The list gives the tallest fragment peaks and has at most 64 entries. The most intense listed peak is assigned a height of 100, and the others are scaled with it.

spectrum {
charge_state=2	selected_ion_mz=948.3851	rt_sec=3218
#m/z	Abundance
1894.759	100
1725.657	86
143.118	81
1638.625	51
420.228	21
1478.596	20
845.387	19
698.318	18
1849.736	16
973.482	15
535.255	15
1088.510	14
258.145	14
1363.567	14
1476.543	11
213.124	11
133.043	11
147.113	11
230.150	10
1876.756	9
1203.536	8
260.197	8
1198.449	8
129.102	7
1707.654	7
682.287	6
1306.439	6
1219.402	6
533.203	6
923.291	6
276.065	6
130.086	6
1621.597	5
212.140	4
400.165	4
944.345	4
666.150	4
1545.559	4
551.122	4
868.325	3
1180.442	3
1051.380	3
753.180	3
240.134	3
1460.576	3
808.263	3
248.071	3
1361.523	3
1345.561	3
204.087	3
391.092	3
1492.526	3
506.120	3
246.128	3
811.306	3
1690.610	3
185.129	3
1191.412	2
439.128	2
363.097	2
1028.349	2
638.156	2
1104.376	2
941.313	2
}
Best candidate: [+57.0215]-LSC[+57.0215]DC[+57.0215]DDKFYDC[+57.0215]LK
Est. probability: 0.55
Precursor neutral mass: 1894.756 Da
Fragment assignments:
| m/z | ion |
|---|---|
| 129.102 | y1-H2O+ |
| 130.086 | y1-NH3+ |
| 133.043 | imm(C(cam)) |
| 143.118 | a1+ |
| 147.113 | y1+ |
| 230.150 | a2+ |
| 240.134 | b2-H2O+ |
| 248.071 | int(SC[+57.0215]) |
| 258.145 | b2+ |
| 260.197 | y2+ |
| 276.065 | int(C[+57.0215]D) |
| 363.097 | int(SC[+57.0215]D) |
| 391.092 | int(DC[+57.0215]D) |
| 400.165 | b3-H2O+ |
| 420.228 | y3+ |
| 439.128 | int(YDC[+57.0215]) |
| 506.120 | int(DC[+57.0215]DD) |
| 533.203 | b4+ |
| 535.255 | y4+ |
| 551.122 | int(C[+57.0215]DC[+57.0215]D) |
| 682.287 | y10++ |
| 698.318 | y5+ |
| 808.263 | b6+ |
| 811.306 | y12-NH3++ |
| 845.387 | y6+ |
| 923.291 | b7+ |
| 973.482 | y7+ |
| 1051.380 | b8+ |
| 1088.510 | y8+ |
| 1180.442 | b9-H2O+ |
| 1198.449 | b9+ |
| 1203.536 | y9+ |
| 1345.561 | y10-H2O+ |
| 1361.523 | b10+ |
| 1363.567 | y10+ |
| 1460.576 | y11-H2O+ |
| 1476.543 | b11+ |
| 1478.596 | y11+ |
| 1621.597 | y12-NH3+ |
| 1638.625 | y12+ |
| 1707.654 | y13-H2O+ |
| 1725.657 | y13+ |

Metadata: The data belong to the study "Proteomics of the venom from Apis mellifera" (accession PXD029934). The sample was taken from Apis mellifera. Crude venom squeezed from glands and reservoirs into water; reduced, alkylated, trypsin-digested, desalted on C18; nano-LC on Acclaim PepMap C18 (123 min gradient) with Q Exactive HF-X, label-free data-dependent acquisition. Sample conditions: material: crude venom. Digestion: trypsin. The data come from Q Exactive HF-X.